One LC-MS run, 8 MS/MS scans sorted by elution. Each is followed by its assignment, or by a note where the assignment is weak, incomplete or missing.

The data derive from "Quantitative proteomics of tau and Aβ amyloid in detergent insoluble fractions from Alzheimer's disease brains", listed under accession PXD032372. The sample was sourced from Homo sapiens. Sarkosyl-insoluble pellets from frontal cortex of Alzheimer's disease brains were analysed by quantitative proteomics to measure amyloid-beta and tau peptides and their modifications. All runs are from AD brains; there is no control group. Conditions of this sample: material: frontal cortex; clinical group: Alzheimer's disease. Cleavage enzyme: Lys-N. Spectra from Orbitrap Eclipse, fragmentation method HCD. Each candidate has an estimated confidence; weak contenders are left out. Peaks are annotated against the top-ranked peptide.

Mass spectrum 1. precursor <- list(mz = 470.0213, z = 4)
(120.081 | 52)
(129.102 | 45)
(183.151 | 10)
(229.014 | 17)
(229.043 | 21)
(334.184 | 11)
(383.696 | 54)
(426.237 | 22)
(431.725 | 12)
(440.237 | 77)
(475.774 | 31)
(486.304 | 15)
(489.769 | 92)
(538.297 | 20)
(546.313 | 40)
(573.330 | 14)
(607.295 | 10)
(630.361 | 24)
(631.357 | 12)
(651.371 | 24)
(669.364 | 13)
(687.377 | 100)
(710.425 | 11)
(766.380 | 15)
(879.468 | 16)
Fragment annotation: 486.304 y4, 573.330 y5, 630.361 y6, 687.377 y7, 766.380 b6, 383.696 b6++, 879.468 b7, 440.237 b7++, 489.769 b8++, 546.313 b9++, 669.364 y7-H2O, 431.725 b7-NH3++
Proposed peptides:
- KSQIH(cam)DIVLVGGSTRIP (50%)
- KSQIHD(cam)IVLVGGSTRIP (20%)
The fragments leave the site open.

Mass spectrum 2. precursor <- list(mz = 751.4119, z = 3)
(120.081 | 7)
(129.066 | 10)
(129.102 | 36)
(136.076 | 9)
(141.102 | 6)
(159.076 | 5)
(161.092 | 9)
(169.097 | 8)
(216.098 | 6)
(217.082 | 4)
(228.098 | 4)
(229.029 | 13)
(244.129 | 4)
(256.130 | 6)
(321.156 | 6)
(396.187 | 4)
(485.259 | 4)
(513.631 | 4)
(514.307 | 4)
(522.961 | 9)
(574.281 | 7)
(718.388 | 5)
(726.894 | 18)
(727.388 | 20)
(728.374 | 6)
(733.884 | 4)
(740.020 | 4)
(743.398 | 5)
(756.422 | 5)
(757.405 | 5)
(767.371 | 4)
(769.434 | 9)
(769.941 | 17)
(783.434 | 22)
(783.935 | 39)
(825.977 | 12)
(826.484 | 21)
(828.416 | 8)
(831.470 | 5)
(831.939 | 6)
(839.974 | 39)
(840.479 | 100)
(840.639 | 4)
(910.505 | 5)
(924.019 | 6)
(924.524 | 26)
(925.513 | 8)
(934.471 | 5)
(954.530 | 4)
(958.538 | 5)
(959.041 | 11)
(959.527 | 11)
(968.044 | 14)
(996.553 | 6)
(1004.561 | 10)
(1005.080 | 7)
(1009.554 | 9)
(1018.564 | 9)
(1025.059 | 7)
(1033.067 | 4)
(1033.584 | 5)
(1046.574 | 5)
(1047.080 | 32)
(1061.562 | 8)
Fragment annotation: 161.092 y2, 574.281 y7, 756.422 b5, 726.894 b12++, 783.434 b13++, 839.974 b14++, 924.019 b16++, 1046.574 b19++, 718.388 b12-NH3++, 831.470 b14-NH3++, 958.538 b17-H2O++, 1009.554 b18-NH3++, 256.130 internal PAS, 783.935 b13++ isotope, 959.041 b17-H2O++ isotope
Proposed peptides:
- KLWRD(cam)GRGALQNIIPASTGAA (25%)
- (cam)-KLWRDGRGALQNIIPASTGAA (5%)
The fragments leave the site open.

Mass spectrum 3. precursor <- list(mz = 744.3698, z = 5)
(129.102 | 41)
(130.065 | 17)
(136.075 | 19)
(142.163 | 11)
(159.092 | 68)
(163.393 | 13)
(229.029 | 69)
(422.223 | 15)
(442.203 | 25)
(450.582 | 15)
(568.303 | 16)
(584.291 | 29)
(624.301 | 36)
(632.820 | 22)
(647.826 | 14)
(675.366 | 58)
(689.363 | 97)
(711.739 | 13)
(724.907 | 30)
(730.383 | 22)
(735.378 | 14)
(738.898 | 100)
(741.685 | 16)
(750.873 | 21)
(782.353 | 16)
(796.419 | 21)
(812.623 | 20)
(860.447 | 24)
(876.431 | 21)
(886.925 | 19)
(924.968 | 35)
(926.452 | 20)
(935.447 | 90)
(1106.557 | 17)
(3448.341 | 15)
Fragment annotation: 442.203 y4, 796.419 y7, 1106.557 y9, 886.925 y16++, 935.447 y17++, 584.291 b11++, 632.820 b12++, 689.363 b13++, 738.898 b14++, 860.447 b16++, 924.968 b17++, 624.301 b12-NH3++, 730.383 b14-NH3++, 136.075 immonium Y, 159.092 immonium W
Proposed peptides:
- KSGTRVDHQTGPIVWGEPGTN(deam)GQHAFYQLIHQGT (75%)
- KSGTRVDHQTGPIVWGEPGTNGQ(deam)HAFYQLIHQGT (15%)
The fragments leave the site open.
Organism: Homo sapiens

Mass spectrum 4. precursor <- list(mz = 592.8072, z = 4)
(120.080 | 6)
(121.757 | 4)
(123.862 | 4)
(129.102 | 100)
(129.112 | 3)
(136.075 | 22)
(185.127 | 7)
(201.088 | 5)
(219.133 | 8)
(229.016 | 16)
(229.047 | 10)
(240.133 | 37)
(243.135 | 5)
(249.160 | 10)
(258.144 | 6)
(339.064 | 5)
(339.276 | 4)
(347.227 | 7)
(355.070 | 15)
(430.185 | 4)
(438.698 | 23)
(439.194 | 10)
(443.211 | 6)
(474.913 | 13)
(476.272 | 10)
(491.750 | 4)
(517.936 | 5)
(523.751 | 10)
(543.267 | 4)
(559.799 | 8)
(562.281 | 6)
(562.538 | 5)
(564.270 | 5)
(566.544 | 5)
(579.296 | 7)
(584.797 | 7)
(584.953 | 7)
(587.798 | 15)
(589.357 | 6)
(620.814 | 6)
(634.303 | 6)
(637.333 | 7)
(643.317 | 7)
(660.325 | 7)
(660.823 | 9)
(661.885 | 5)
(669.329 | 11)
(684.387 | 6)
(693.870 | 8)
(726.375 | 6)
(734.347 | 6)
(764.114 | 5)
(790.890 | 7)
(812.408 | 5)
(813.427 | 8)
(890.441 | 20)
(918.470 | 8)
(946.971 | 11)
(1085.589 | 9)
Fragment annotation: 219.133 y2, 347.227 y3, 476.272 y4, 589.357 y5, 918.470 y8, 438.698 b7++, 523.751 b9++, 587.798 b10++, 669.329 b11++, 890.441 b15++, 946.971 b16++, 243.135 b4-H2O++, 430.185 b7-NH3++, 660.325 b11-H2O++, 660.823 b11-NH3++, 443.211 internal IEEA, 136.075 immonium Y
Proposed peptides:
- KAM(ox)REEN(deam)GLKYIEEAIEKLS (85%)
PTMs: oxidation on M3 and deamidation on N7 | Monoisotopic mass: 2367.1992 Da | Cleavages seen: 9 of 19 | Organism: Homo sapiens | Order not fixed by the main ion series: K1-N7, G8-L9, E13-A15, L19-S20

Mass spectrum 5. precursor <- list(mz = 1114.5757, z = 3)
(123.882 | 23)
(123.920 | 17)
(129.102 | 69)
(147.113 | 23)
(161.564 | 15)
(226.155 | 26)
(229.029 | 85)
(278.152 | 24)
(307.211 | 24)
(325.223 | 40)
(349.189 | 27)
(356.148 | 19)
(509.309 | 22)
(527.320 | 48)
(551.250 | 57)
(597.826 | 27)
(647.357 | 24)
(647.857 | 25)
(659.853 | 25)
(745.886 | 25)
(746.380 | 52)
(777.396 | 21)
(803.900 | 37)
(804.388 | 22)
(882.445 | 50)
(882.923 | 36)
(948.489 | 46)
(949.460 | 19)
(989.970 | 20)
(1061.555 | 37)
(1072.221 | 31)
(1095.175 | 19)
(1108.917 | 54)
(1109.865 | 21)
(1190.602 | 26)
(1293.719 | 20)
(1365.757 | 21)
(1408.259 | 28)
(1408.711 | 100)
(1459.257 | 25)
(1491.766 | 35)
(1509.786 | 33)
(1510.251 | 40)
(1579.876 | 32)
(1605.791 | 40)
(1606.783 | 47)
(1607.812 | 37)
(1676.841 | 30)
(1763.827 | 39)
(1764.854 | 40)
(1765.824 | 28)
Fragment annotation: 147.113 y1, 278.152 y2, 349.189 y3, 551.250 y5, 948.489 y9, 1061.555 y10, 1190.602 y11, 659.853 y12++, 745.886 y14++, 1605.791 y15, 1676.841 y16, 1763.827 y17, 226.155 b2, 325.223 b3, 527.320 b5, 882.445 b8, 597.826 b11++, 1293.719 b12, 647.357 b12++, 129.102 y1-H2O, 307.211 b3-H2O, 509.309 b5-H2O, 1108.917 precursor-NH3+++, 356.148 internal PEE, 647.857 b12++ isotope, 1606.783 y15 isotope
Proposed peptides:
- KPVTTPEEIAQVATISAN(deam)GDKEIGNIISDAMK (95%)
PTMs: deamidation on N18 | Monoisotopic mass: 3340.7072 Da | Cleavages seen: 18 of 31 | Organism: Homo sapiens | Order not fixed by the main ion series: K1-P2, P6-E8, I9-Q11, A13-I15, G19-D20, G24-I27, S28-D29

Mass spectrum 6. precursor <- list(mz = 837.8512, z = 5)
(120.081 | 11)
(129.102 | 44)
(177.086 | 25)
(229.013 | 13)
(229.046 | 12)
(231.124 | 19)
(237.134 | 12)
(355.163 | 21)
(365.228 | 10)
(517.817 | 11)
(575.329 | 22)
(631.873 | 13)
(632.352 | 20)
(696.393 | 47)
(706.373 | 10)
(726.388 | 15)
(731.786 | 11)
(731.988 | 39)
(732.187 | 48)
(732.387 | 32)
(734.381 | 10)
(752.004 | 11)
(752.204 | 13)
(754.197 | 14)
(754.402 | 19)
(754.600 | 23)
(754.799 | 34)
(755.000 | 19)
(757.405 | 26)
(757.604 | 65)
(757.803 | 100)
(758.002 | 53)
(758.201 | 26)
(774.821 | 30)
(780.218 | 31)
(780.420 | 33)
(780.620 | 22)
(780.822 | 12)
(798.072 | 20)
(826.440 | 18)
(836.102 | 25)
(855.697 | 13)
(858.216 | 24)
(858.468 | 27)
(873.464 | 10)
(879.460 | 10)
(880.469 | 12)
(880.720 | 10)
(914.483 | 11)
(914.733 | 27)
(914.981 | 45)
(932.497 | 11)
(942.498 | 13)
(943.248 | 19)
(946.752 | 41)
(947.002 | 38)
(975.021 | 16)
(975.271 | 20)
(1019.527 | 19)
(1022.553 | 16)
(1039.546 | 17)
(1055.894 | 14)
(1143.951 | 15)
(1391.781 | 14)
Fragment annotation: 177.086 y2, 757.405 y7, 365.228 b3, 517.817 b9++, 575.329 b10++, 631.873 b11++, 1391.781 b12, 696.393 b12++, 120.081 immonium F
Proposed peptides:
- KHVPRAVFVDLEPTVIDEIRN(deam)GPYRQLFHPEQLITG (50%)
- KHVPRAVFVDLEPTVIDEIRNGPYRQLFHPEQLITG isolated at M+1 (5%)

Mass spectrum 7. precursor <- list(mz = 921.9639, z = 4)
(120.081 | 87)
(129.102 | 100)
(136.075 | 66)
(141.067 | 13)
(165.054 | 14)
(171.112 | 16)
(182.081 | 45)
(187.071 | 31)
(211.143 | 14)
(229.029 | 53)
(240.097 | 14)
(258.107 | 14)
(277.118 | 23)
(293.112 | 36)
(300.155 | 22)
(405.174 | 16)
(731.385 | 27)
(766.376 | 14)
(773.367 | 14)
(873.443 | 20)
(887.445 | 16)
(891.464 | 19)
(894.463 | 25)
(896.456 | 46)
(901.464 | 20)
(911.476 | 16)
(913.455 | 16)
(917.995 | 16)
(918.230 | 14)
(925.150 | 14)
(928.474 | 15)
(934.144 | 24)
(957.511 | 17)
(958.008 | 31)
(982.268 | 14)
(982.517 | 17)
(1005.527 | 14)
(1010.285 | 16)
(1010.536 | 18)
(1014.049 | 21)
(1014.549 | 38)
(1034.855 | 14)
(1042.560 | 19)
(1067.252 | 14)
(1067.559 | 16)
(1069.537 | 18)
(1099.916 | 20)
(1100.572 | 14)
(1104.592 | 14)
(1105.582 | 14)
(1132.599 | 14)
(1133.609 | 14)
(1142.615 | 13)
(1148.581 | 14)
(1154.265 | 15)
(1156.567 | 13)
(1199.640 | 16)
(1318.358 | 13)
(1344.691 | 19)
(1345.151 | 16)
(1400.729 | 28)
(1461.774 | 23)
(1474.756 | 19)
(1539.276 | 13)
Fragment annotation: 182.081 y1, 766.376 b6, 894.463 b7, 1104.592 b9, 1461.774 b12, 731.385 b12++, 901.464 b15++, 958.008 b16++, 1014.549 b17++, 1142.615 b19++, 1199.640 b20++, 896.456 b22+++, 1400.729 b23++, 934.144 b23+++, 293.112 y2-H2O, 211.143 b2-NH3, 1005.527 b17-H2O++, 1133.609 b19-H2O++, 171.112 internal LG, 187.071 internal GE, 240.097 internal EQ-H2O, 258.107 internal EQ, 277.118 internal EF, 300.155 internal LGE, 120.081 immonium F, 136.075 immonium Y
Proposed peptides:
- KVFDEFKPLVEEPQN(deam)LIKQNC(cam)ELFEQLGEY (35%)
- KVFDEFKPLVEEPQNLIKQNC(cam)ELFEQLGEY isolated at M+1 (30%)
- KVFDEFKPLVEEPQ(deam)NLIKQNC(cam)ELFEQLGEY (10%)
- KVFDEFKPLVEEPQNLIKQN(deam)C(cam)ELFEQLGEY (5%)

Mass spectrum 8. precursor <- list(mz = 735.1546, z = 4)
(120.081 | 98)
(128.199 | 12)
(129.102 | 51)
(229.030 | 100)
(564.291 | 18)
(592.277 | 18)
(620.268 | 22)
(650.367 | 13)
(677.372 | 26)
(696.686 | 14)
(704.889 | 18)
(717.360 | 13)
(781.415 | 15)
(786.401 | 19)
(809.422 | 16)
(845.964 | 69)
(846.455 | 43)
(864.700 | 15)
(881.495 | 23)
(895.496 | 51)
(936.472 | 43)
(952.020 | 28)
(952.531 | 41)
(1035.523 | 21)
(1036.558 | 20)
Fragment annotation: 564.291 y5, 677.372 y6, 936.472 y8, 1035.523 y9, 650.367 b5, 845.964 b14++, 895.496 b15++, 952.020 b16++, 120.081 immonium F
Proposed peptides:
- KLH(cam)VDPENFRLLGNVLVC(cam)VLARNFG (25%)
- KLHVD(cam)PENFRLLGNVLVC(cam)VLARNFG (10%)
The fragments leave the site open.